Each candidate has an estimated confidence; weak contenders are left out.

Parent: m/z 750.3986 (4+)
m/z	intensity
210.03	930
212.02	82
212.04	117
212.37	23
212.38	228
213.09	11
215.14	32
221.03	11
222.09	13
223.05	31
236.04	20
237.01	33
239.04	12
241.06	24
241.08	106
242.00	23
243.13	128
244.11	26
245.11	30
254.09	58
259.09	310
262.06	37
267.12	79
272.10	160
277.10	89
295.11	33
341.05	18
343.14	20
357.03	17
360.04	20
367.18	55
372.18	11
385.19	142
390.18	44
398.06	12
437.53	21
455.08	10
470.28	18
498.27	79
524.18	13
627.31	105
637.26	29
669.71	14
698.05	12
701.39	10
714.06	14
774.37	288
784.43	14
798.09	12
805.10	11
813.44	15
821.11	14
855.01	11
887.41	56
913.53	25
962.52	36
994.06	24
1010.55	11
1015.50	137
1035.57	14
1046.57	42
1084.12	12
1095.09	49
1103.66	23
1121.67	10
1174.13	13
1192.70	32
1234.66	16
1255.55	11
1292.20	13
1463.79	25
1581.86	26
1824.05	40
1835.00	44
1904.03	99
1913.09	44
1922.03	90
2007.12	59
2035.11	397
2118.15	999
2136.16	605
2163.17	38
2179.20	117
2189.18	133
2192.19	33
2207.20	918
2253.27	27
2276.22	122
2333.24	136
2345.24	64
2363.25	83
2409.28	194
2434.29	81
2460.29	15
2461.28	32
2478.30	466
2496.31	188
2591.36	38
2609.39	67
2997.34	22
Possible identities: {"MYDNILHKPLSLRPGVSLTAW[Oxidation]SILEE": "strong, 85%"}
Elemental formula: C136H216N34O40S
Mass error: +0.6 ppm
Bond coverage: 15 of 25
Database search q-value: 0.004
Protein: Serine/threonine-protein kinase Sgk3 (SGK3, Q96BR1)
Position in protein: 369-394
Species: Homo sapiens
Neutral mass: 2997.565 Da
Order not fixed by the main ion series: M1-Y2, D3-N4, L6-H7, P9-R13, P14-V16
Matched peaks: 277.10: y2; 390.18: y3; 295.11: b2; 524.18: b4; 637.26: b5; 887.41: b7; 1015.50: b8; 1581.86: b13; 1835.00: b16; 1922.03: b17; 2035.11: b18; 2136.16: b19; 2207.20: b20; 2409.28: b21; 2496.31: b22; 2609.39: b23; 259.09: y2-H2O; 372.18: y3-H2O; 774.37: y6-H2O; 1904.03: b17-H2O; 2118.15: b19-H2O; 2189.18: b20-H2O; 1095.09: b20-H2O++; 2478.30: b22-H2O; 2591.36: b23-H2O; 267.12: a2; 2007.12: a18; 2179.20: a20; 215.14: internal LT; 243.13: internal LE

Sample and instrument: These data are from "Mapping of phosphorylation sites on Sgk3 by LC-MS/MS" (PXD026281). Source species: Homo sapiens. Proteins were proteolysed with Glu-C. Measurements were performed with Q Exactive as the instrument. Fragment peaks have been charge-reduced to 1+ wherever their charge could be determined.